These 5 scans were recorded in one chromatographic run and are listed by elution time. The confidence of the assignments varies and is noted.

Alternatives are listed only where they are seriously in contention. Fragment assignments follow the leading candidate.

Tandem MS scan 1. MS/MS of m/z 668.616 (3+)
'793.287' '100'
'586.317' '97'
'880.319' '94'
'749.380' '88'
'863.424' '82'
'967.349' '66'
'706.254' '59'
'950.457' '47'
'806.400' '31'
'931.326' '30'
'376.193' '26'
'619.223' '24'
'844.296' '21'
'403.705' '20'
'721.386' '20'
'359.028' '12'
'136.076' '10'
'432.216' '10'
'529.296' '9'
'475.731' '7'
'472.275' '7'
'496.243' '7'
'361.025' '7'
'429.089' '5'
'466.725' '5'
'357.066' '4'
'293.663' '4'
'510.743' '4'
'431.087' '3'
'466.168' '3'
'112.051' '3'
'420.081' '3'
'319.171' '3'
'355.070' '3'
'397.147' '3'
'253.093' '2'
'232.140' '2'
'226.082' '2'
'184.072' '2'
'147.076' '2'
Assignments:
  232.140 y2 +GR
  319.171 y3 +S
  376.193 y4 +G
  619.223 y5 +Y[Phospho]
  706.254 y6 +S
  793.287 y7 +S
  397.147 y7^2+
  880.319 y8 +S
  967.349 y9 +S
  472.275 b2 +[TMT6plex]-NQ
  529.296 b3 +G
  586.317 b4 +G
  749.380 b5 +Y
  806.400 b6 +G
  863.424 b7 +G
  950.457 b8 +S
  721.386 a5
  136.076 Y immonium
Call: [TMT6plex]-NQGGYGGSSSSSSY[Phospho]GSGR, 0.99
PTMs: a TMT 6/10/11-plex tag on the N-terminus and phosphorylation on Y14 | Formula: C74[13C]4H120N24[15N]O35P | Calculated mass: 2002.8221 Da

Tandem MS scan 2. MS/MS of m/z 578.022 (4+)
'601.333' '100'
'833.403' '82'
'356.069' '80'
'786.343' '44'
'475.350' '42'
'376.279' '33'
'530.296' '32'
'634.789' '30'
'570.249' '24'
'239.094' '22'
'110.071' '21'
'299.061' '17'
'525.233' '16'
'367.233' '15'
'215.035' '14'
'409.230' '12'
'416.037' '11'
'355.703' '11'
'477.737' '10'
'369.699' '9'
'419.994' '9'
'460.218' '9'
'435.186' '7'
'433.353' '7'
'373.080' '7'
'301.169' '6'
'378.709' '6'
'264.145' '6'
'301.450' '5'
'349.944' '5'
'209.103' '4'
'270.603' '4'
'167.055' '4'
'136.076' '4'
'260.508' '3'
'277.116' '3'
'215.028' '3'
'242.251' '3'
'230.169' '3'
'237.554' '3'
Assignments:
  376.279 y1 +K[TMT6plex]
  475.350 y2 +V
  833.403 y4 +DY[Phospho]
  786.343 y11^2+
  570.249 y12^3+ +H
  367.233 b1 +[TMT6plex]-H
  530.296 b2 +Y
  601.333 b3 +A
  301.169 b3^2+
  369.699 b4^2+ +H
  477.737 b6^2+ +TD
  634.789 b9^2+ +C[Carbamidomethyl]PG
  209.103 AH internal
  110.071 H immonium
  136.076 Y immonium
  230.169 tag ion
Call: [TMT6plex]-HYAHTDC[Carbamidomethyl]PGHADY[Phospho]VK[TMT6plex], 0.99
PTMs: a TMT 6/10/11-plex tag on the N-terminus, carbamidomethylation on C7, phosphorylation on Y13 and a TMT 6/10/11-plex tag on K15 | Formula: C93[13C]8H148N25[15N]2O31PS | Calculated mass: 2308.0502 Da | Protein match: Elongation factor Tu, mitochondrial (TUFM, P49411) | Residues: 124-138 | Species: Homo sapiens

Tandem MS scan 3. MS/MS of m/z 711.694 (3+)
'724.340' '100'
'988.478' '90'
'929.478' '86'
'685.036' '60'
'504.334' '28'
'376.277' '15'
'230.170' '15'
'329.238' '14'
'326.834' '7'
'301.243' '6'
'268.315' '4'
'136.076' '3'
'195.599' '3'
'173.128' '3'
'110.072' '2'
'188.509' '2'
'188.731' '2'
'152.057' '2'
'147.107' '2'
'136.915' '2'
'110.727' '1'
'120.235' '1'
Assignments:
  376.277 y1 +K[TMT6plex]
  504.334 y3 +GA
  724.340 y10^2+
  329.238 b1 +[TMT6plex]-V
  929.478 b6
  301.243 a1
  136.076 Y immonium
  230.170 tag ion
Call: [TMT6plex]-VIEDNEY[Phospho]TAREGAK[TMT6plex], 0.75; else [TMT6plex]-VIEDNEYT[Phospho]AREGAK[TMT6plex], 0.10

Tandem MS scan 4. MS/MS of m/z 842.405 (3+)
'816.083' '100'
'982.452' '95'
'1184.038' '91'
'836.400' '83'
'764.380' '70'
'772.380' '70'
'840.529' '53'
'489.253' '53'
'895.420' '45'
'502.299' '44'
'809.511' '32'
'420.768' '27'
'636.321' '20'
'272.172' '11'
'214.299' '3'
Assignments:
  272.172 y2 +PR
  840.529 y5 +PK[TMT6plex]N
  420.768 y5^2+
  502.299 y6^2+ +Y
  772.380 y10^2+
  489.253 b3 +[TMT6plex]-SGD
  636.321 b4 +F
  764.380 b5 +Q
  895.420 b6 +M
  982.452 b7 +S
  836.400 precursor-H2O^3+
Call: [TMT6plex]-SGDFQMSPY[Phospho]AEYPK[TMT6plex]NPR, 0.75; else [TMT6plex]-SGDFQMSPYAEY[Phospho]PK[TMT6plex]NPR, 0.25
Protein match: Protein HEG homolog 1 (HEG1, Q9ULI3) | Residues: 1287-1303 | Species: Homo sapiens

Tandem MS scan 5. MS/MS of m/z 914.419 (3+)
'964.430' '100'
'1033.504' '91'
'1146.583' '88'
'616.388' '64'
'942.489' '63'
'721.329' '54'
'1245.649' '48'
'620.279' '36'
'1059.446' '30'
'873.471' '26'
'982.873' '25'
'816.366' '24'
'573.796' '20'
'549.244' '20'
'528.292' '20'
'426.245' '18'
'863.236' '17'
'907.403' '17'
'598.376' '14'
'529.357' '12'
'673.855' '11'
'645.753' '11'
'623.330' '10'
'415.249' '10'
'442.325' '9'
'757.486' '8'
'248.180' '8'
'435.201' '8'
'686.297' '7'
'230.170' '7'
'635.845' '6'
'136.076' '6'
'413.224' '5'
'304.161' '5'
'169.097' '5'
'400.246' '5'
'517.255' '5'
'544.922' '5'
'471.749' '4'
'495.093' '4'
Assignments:
  304.161 y2 +ER
  435.201 y3 +M
  549.244 y4 +N
  620.279 y5 +A
  721.329 y6 +T
  907.403 y7 +W
  964.430 y8 +G
  442.325 b2 +[TMT6plex]-LV
  529.357 b3 +S
  616.388 b4 +S
  873.471 b6 +PC[Carbamidomethyl]
  1033.504 b7 +C[Carbamidomethyl]
  1146.583 b8 +I
  1245.649 b9 +V
  645.753 y10-H2O^2+
  598.376 b4-H2O
  136.076 Y immonium
  230.170 tag ion
Call: [TMT6plex]-LVSSPC[Carbamidomethyl]C[Carbamidomethyl]IVTSTY[Phospho]GWTANMER, 0.45; else [TMT6plex]-LVSSPC[Carbamidomethyl]C[Carbamidomethyl]IVTS[Phospho]TYGWTANMER, 0.25; else [TMT6plex]-LVSSPC[Carbamidomethyl]C[Carbamidomethyl]IVTST[Phospho]YGWTANMER, 0.25
Protein match: Heat shock protein HSP 90-beta (HSP90AB1, P08238) | Residues: 584-604 | Species: Homo sapiens

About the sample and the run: The analysed material came from Homo sapiens. Recorded for this sample: material: KRAS G12C lung cancer cell lines; genotype: KRAS G12C; extract: phosphotyrosine peptide enrichment (anti-pY-1000 and IMAC). Digest: trypsin. Instrument = Q Exactive.